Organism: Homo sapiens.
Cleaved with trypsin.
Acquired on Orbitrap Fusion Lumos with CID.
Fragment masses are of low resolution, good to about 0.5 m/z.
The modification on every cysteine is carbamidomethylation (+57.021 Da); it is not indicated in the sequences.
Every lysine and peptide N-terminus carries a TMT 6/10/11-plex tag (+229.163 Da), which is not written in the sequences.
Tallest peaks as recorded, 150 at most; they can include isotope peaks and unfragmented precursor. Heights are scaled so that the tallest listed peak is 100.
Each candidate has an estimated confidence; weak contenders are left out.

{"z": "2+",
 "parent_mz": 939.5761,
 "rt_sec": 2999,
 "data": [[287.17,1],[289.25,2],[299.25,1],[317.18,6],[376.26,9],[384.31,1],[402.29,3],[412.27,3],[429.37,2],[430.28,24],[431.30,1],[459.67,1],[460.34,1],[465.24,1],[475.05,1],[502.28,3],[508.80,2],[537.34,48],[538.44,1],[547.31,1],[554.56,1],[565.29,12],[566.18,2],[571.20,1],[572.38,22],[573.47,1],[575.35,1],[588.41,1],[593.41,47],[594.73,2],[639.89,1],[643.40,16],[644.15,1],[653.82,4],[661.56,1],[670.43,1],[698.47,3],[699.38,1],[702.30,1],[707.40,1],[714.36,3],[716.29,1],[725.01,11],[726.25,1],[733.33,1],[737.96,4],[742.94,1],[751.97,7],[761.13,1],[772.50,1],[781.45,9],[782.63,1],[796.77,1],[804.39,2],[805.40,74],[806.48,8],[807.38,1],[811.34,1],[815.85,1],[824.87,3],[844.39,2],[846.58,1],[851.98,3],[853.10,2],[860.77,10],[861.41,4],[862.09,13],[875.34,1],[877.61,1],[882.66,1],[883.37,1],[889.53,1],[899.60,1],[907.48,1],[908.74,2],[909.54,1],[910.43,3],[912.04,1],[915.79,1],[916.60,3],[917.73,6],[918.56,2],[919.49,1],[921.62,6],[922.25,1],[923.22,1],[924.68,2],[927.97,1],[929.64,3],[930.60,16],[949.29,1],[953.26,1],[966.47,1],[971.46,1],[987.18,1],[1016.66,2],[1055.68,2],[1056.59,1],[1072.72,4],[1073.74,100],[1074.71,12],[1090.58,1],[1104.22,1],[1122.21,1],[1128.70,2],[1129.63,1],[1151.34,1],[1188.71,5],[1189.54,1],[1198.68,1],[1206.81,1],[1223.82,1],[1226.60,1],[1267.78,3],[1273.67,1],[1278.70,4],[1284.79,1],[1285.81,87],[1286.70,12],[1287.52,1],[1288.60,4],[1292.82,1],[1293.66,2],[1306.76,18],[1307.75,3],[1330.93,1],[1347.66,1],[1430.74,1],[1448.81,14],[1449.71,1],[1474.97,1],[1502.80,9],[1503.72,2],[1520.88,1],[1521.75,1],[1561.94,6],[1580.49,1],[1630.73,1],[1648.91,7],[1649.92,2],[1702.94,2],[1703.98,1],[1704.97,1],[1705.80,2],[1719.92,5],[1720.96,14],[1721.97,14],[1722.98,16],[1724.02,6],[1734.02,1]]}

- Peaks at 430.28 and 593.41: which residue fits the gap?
  Observed difference: 163.13. Matching residue: tyrosine (Y). Residue mass: 163.06.

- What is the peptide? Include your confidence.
  SLYPDGSKPVK
Confidence in the match: 99%
Lower-ranked matches: none

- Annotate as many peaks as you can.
  317.18	b1
376.26	y1
402.29	a2
412.27	b2-H2O
430.28	b2
431.30	b2+i
537.34	y6(2+)
565.29	a3
572.38	y3
573.47	y3+i
593.41	b3
643.40	y8(2+)
653.82	b8(2+)
725.01	y9(2+)
751.97	b10(2+)
781.45	y10(2+)
805.40	b5
806.48	b5+i
929.64	y4
930.60	parent-H2O(2+)
1073.74	y6
1074.71	y6+i
1188.71	y7
1189.54	y7+i
1267.78	y8-H2O
1278.70	a8
1285.81	y8
1286.70	y8+i
1288.60	b8-H2O
1306.76	b8
1307.75	b8+i
1448.81	y9
1449.71	y9+i
1502.80	b10
1503.72	b10+i
1561.94	y10

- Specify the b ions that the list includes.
  b1, b2, b3, b5, b8 and b10.

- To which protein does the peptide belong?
  Transgelin (TAGLN, Q01995), residues 68 to 78.